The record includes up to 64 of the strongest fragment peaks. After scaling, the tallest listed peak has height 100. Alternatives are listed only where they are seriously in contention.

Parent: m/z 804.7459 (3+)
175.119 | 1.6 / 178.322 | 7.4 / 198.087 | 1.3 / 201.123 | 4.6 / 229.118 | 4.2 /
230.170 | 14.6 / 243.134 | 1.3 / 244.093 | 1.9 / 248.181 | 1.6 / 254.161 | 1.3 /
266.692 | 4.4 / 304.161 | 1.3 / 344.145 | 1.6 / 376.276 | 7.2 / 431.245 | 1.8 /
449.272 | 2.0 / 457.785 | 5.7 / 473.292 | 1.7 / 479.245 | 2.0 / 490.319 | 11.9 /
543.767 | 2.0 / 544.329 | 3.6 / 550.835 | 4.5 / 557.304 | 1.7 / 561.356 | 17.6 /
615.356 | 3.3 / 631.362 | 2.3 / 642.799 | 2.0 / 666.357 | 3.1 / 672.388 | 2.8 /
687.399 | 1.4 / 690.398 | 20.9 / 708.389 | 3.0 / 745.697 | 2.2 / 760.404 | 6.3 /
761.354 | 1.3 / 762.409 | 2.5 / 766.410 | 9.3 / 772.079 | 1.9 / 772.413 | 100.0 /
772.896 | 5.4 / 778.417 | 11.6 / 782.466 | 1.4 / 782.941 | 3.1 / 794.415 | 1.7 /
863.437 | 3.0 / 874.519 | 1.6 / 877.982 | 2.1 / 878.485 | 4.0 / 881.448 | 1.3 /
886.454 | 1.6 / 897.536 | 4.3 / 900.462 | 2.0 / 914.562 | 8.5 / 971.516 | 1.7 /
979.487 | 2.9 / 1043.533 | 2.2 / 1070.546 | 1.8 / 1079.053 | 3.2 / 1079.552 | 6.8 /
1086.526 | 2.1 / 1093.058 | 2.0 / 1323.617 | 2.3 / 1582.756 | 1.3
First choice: VEDQGEPRPSLDAGSAIEANK(+229.16)
Chance of being right: 0.90
Organism: Mus musculus | Precursor neutral mass: 2411.216 Da | Order not shown by the fragments: V1-E2, Q4-E6, P7-D12, A13-S15, A16-I17
Peaks accounted for:
376.276,y1
490.319,y2
561.356,y3
690.398,y4
874.519,y6
877.982,y15²⁺
229.118,b2
344.145,b3
1323.617,b12
473.292,y2-NH3
544.329,y3-NH3
672.388,y4-H2O
201.123,a2
244.093,int(DAG)
666.357,int(PRPSLD)
230.170,tag ion
878.485,y15²⁺+i

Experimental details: Sample species: Mus musculus. Sample details: strain: C57BL/6J; material: quadriceps muscle; extract: TiO2 phosphopeptide enrichment (acetyl-lysine flow-through); sex: male; mixed groups: young, aged, aged + Corylin, pooled reference. The protein sample was treated with trypsin for digestion. The instrument used was Orbitrap Fusion Lumos.